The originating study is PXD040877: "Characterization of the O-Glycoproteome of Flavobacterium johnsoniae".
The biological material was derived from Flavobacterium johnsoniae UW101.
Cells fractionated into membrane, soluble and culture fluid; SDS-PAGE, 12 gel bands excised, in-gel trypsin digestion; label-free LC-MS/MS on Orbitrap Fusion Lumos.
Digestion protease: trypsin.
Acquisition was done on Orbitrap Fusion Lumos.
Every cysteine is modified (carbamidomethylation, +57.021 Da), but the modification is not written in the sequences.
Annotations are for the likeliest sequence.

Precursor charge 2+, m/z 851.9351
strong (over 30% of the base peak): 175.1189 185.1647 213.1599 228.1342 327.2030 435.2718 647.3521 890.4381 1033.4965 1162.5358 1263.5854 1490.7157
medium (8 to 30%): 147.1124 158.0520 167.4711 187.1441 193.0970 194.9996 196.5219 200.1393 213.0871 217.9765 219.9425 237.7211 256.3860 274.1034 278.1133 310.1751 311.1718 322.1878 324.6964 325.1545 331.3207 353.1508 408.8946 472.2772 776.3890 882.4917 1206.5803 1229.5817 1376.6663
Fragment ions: 175.1189: y1 +R, 322.1878: y2 +F, 435.2718: y3 +I, 647.3521: y5 +PD, 776.3890: y6 +E, 890.4381: y7 +N, 1033.4965: y8 +E(+14.02), 1162.5358: y9 +E, 1263.5854: y10 +T, 1376.6663: y11 +L, 1490.7157: y12 +N, 213.1599: b2 +VI, 327.2030: b3 +N, 310.1751: b3-NH3, 185.1647: a2, 200.1393: internal IN-CO, 213.0871: internal PD, 228.1342: internal IN
Suggested sequence: VINLTEE(+14.02)NEPDIFR (prob. 0.90)
Modified residues: methylation on E7 | Chemical formula: C75H119N19O26 | Theoretical neutral mass: 1701.8574 Da | Precursor mass error: -1.0 ppm | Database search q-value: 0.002 | From protein: Phosphoenolpyruvate carboxykinase (ATP) (pckA, A5FK68) | Position in protein: 279-292 | Protein's organism: Flavobacterium johnsoniae